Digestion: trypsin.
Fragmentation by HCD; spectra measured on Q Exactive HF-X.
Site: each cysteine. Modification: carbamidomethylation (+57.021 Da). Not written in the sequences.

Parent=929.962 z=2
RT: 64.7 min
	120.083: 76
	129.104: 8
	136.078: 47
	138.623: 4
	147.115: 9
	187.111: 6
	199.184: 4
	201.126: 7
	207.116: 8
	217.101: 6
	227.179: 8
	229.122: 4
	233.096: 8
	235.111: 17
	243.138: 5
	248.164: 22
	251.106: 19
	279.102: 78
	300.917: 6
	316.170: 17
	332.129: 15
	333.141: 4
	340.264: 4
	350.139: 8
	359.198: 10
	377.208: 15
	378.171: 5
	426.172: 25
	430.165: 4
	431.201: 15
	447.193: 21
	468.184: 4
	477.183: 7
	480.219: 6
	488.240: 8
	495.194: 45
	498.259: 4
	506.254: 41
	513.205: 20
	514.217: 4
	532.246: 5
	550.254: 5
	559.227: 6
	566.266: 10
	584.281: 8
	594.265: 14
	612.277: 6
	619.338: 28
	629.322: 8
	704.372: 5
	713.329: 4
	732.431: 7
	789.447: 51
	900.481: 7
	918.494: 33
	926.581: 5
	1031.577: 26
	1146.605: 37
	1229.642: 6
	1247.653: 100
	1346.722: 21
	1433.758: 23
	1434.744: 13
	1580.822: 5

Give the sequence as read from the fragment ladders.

The neutral mass of the precursor (m/z 929.962, 2+) is 1857.909 Da.

Beginning at water plus a proton (19.018), read the y ions from the C-terminus:
y1 147.115: +128.097 = K
y2 248.164: +101.049 = T
y3 377.208: +129.044 = E
y4 506.254: +129.046 = E
y5 619.338: +113.084 = L/I
y6 732.431: +113.093 = L/I
y7 789.447: +57.016 = G
y8 918.494: +129.047 = E
y9 1031.577: +113.083 = L/I
y10 1146.605: +115.028 = D
y11 1247.653: +101.048 = T
y12 1346.722: +99.069 = V
y13 1433.758: +87.036 = S
y14 1580.822: +147.064 = F
End of the y ladder to MH+: 278.09 = possibly D + Y, or F + M, or M + M(+15.99)

With a proton (1.007) as the starting point, the b ladder from the N-terminus reads:
b2 279.102: +278.095 = possibly D + Y, or F + M, or M + M(+15.99)
b3 426.172: +147.070 = F
b4 513.205: +87.033 = S
b5 612.277: +99.072 = V
b6 713.329: +101.052 = T

What the steps support is <gap 278.095>FSVTDLEGLLEETK; they leave the rest open. Each L may be isoleucine.

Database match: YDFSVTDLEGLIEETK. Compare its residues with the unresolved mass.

YD weighs 278.090, for the gap of 278.095.
Peptide mass: 1857.888 Da (calculated).

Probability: 0.99
Matched peaks: 147.115 y1 +K | 248.164 y2 +T | 377.208 y3 +E | 506.254 y4 +E | 619.338 y5 +I | 732.431 y6 +L | 789.447 y7 +G | 918.494 y8 +E | 1031.577 y9 +L | 1146.605 y10 +D | 1247.653 y11 +T | 1346.722 y12 +V | 1433.758 y13 +S | 1580.822 y14 +F | 279.102 b2 +YD | 426.172 b3 +F | 513.205 b4 +S | 612.277 b5 +V | 713.329 b6 +T | 129.104 y1-H2O | 359.198 y3-H2O | 488.240 y4-H2O | 900.481 y8-H2O | 1229.642 y11-H2O | 495.194 b4-H2O | 594.265 b5-H2O | 251.106 a2 | 584.281 a5 | 187.111 internal-SV | 199.184 internal-LI-CO | 201.126 internal-VT | 207.116 internal-FS-CO | 217.101 internal-FS-H2O | 227.179 internal-LI | 229.122 internal-DL | 235.111 internal-FS | 243.138 internal-LE | 332.129 internal-DFS-H2O | 350.139 internal-DFS | 120.083 F immonium | 136.078 Y immonium